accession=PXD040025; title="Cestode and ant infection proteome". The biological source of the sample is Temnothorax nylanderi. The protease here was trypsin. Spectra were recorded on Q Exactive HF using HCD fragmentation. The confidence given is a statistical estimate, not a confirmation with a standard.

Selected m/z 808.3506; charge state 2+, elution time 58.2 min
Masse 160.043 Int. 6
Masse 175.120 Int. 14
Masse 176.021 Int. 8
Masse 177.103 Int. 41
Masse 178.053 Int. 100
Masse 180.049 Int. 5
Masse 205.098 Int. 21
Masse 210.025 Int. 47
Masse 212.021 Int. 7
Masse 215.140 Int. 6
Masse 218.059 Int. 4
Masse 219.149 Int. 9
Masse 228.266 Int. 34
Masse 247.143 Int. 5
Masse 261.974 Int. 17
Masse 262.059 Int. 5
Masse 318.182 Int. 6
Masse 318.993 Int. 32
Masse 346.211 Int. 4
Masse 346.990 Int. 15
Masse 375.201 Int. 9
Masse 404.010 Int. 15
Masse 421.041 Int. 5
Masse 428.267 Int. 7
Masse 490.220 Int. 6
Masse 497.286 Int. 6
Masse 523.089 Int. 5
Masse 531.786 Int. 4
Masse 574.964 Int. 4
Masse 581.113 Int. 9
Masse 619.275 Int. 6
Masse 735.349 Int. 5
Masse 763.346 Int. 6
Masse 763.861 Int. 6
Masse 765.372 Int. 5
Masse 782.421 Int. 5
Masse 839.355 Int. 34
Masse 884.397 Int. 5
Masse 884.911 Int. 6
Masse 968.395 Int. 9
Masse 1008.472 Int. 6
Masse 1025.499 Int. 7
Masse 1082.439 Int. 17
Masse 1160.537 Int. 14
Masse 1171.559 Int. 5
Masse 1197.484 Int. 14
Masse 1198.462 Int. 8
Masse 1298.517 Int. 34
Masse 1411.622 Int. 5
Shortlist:
1. GFITDNEGYEDAER (almost certain)
Share of listed intensity explained: 33%; Bond coverage: 10 of 13; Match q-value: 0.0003; Observed mass: 1614.687 Da; Residues whose order the peaks leave open: G1-F2, G8-Y9, A12-E13
Fragment annotation:
175.120 y1
177.103 a2
205.098 b2
318.182 b3
375.201 y3
490.220 y4
619.275 y5
839.355 y7
968.395 y8
1082.439 y9
1197.484 y10
1298.517 y11
1411.622 y12